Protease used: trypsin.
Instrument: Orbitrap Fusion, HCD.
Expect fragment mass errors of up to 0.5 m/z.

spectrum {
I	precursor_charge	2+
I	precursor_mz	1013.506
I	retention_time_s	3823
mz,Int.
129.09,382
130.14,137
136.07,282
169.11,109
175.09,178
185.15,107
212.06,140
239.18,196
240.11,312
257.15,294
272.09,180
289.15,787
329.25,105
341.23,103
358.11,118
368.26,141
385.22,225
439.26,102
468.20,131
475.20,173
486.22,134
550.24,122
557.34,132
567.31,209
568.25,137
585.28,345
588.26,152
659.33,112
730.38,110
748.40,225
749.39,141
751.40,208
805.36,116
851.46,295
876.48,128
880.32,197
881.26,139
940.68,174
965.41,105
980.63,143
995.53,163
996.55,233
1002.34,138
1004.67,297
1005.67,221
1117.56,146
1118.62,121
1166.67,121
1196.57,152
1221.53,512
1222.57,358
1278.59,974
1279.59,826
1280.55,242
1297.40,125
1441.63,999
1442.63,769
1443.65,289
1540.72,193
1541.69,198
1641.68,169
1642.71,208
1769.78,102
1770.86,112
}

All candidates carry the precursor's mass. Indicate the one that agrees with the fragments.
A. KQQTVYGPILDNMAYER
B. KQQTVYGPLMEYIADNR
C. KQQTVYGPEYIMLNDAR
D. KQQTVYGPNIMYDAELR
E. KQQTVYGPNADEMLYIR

Which one? B, KQQTVYGPLMEYIADNR. Match counts for b and y ions: 13 for A, 18 for B, 16 for C, 13 for D and 13 for E.

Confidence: confident
Interpreted peaks:
* 136.07 = Y immonium
* 175.09 = y1
* 239.18 = b2-H2O
* 240.11 = b2-NH3
* 257.15 = b2
* 272.09 = y2-NH3
* 289.15 = y2
* 368.26 = b3-NH3
* 385.22 = b3
* 468.20 = b4-H2O
* 475.20 = y4
* 486.22 = b4
* 557.34 = a5
* 567.31 = b5-H2O
* 585.28 = b5
* 588.26 = y5
* 730.38 = b6-H2O
* 748.40 = b6
* 749.39 = b6 iso1
* 751.40 = y6
* 805.36 = b7
* 880.32 = y7
* 881.26 = y7 iso1
* 1004.67 = prec-H2O^2+
* 1221.53 = y10
* 1222.57 = y10 iso1
* 1278.59 = y11
* 1279.59 = y11 iso1
* 1441.63 = y12
* 1442.63 = y12 iso1
* 1540.72 = y13
* 1541.69 = y13 iso1
* 1641.68 = y14
* 1642.71 = y14 iso1
* 1769.78 = y15
* 1770.86 = y15 iso1